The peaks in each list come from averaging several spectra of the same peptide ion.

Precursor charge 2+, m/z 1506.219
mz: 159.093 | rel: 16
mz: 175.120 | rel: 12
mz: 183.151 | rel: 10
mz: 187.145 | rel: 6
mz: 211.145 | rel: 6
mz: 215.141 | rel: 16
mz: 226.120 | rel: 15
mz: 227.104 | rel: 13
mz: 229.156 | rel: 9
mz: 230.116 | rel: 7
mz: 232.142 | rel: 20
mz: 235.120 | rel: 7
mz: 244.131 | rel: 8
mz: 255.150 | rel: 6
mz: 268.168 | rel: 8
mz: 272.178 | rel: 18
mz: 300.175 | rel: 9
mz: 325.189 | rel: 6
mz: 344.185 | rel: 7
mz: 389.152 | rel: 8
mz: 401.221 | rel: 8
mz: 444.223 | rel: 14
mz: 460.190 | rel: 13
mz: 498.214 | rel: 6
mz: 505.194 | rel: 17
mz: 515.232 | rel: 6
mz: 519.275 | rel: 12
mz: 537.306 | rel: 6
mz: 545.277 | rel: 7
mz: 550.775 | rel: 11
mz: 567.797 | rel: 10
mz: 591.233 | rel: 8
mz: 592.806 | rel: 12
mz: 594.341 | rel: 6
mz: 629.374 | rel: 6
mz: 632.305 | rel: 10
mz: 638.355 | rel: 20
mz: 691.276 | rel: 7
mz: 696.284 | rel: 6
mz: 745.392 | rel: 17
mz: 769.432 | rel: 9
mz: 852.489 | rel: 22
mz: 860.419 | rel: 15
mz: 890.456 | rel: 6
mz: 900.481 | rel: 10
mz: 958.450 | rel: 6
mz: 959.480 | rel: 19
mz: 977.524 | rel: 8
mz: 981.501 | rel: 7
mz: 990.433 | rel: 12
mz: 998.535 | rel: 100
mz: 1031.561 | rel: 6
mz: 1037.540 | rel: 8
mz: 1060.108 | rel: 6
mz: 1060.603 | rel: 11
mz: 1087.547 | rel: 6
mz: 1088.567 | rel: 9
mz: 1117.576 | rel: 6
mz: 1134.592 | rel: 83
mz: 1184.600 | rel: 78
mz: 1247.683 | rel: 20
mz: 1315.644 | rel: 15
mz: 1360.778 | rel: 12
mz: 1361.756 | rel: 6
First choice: MEQAM[+15.9949]PLSAFLFNSLMPQVDLSTPDGR
Conf.: about even
Not ruled out: MEQAMPLSAFLFNSLM[+15.9949]PQVDLSTPDGR (about even); MEQAMP[+15.9949]LSAFLFNSLMPQVDLSTPDGR (less likely)
Protein match: DNA primase (dnaG, P0ABS5); Location: 362-388; Species: Escherichia coli
Annotation for the first candidate:
175.120  y(1)
232.142  y(2)
444.223  y(4)
545.277  y(5)
632.305  y(6)
745.392  y(7)
860.419  y(8)
959.480  y(9)
1087.547  y(10)
1184.600  y(11)
1315.644  y(12)
389.152  b(3)
460.190  b(4)
325.189  int. PQV
629.374  int. PLSAFL

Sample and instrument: Sample: Escherichia coli. Fragmentation method: HCD.